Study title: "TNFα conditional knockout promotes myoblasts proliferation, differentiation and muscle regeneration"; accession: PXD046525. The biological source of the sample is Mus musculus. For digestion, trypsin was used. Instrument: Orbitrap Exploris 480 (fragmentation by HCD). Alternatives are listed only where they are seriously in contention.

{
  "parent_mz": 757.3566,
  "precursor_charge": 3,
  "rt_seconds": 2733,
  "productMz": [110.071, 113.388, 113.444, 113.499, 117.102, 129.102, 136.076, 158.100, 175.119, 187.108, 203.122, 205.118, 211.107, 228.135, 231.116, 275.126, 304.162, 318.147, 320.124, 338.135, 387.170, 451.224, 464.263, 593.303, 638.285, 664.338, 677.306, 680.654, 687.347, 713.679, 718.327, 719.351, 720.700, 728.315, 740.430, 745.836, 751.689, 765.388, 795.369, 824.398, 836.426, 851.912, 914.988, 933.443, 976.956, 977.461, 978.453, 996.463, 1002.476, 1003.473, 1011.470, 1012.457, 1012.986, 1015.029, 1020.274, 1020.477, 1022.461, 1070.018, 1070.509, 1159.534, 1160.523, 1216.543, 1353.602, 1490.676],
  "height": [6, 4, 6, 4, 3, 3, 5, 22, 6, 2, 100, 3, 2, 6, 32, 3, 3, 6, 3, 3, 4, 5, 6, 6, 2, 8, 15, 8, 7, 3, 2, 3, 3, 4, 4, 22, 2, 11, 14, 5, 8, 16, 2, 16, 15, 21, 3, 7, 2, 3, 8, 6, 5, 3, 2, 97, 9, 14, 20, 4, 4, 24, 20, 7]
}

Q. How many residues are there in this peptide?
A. The peptide is 20 residues long.

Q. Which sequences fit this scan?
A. MVSSYLVHHGYC(cam)ATAEAFAR
Estimated probability: 99%

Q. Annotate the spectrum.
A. 175.119 [y1 +R]; 464.263 [y4 +AFA]; 593.303 [y5 +E]; 664.338 [y6 +A]; 765.388 [y7 +T]; 836.426 [y8 +A]; 996.463 [y9 +C(cam)]; 1159.534 [y10 +Y]; 1216.543 [y11 +G]; 1353.602 [y12 +H]; 677.306 [y12++]; 1490.676 [y13 +H]; 745.836 [y13++]; 795.369 [y14++ +V]; 851.912 [y15++ +L]; 933.443 [y16++ +Y]; 976.956 [y17++ +S]; 1020.477 [y18++ +S]; 680.654 [y18+++]; 1070.018 [y19++ +V]; 713.679 [y19+++]; 231.116 [b2 +MV]; 318.147 [b3 +S]; 978.453 [y9-H2O]; 1011.470 [y18-H2O++]; 387.170 [b4-H2O]; 203.122 [a2]; 751.689 [p-NH3+++]; 187.108 [internal VS]; 275.126 [internal HH]; 320.124 [internal SSY-H2O]; 338.135 [internal SSY]; 110.071 [imm. H]; 136.076 [imm. Y]; 977.461 [y17++ M+1]